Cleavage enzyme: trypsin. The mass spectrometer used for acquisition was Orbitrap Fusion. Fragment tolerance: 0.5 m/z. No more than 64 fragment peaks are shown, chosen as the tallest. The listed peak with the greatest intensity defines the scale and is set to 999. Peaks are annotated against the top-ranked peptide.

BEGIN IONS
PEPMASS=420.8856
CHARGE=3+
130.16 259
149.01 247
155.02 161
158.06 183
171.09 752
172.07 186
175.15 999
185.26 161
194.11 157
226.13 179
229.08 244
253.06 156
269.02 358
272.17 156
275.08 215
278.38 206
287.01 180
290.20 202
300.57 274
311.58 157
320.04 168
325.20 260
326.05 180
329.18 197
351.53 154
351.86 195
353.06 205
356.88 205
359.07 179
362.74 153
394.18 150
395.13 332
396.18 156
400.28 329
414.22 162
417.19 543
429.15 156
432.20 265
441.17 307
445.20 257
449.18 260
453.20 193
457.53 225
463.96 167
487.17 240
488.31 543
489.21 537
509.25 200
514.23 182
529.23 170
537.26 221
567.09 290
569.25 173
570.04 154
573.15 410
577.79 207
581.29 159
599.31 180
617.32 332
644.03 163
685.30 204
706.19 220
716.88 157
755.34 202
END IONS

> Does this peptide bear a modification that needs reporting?
No modification to report.

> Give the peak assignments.
y1-NH3 = 158.06, y1 = 175.15, b3 = 329.18, y3 = 417.19, y4 = 488.31, b5 = 573.15, y5 = 617.32, b7-H2O = 755.34

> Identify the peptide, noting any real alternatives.
1) KSLEDAEALER, 0.99

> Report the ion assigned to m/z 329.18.
The peak at m/z 329.18 belongs to b3, i.e. the first 3 residues (KSL), charge 1+.